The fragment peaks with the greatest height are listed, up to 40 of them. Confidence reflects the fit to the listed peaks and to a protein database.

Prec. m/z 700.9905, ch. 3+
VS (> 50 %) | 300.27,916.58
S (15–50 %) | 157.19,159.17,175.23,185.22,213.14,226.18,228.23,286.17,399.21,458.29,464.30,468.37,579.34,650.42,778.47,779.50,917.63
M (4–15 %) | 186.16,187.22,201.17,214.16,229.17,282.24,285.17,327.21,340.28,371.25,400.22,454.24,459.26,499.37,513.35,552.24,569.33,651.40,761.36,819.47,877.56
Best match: ETPQPQNNDAEVQADFAAR
Confidence: high
Modified residues: none
Monoisotopic mass: 2099.9508 Da
Precursor error: -0.5 ppm
Peak labels:
y1 175.23
y3^2 159.17
y4 464.30
y5 579.34
y6 650.42
y7 778.47
y8 877.56
b15^2 819.47
y1-18 157.19
y2-18 228.23
b2-18 213.14
a3 300.27
y6 isotope 651.40
y7 isotope 779.50

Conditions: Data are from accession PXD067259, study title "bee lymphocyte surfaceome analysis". Taxonomy: Apis mellifera. The study maps the cell surface proteome (surfaceome) of honey bee hemocytes to catalogue proteins that mediate immune cell interactions. Hemocytes were shaved with trypsin to release surface peptides, which were analysed by shotgun proteomics alongside transcriptomics. Sample details: material: hemocytes; extract: cell-surface tryptic shaving peptides. The digestion used trypsin. Setup: Orbitrap Exploris 240, HCD. Fragment masses are of low resolution, good to about 0.5 m/z.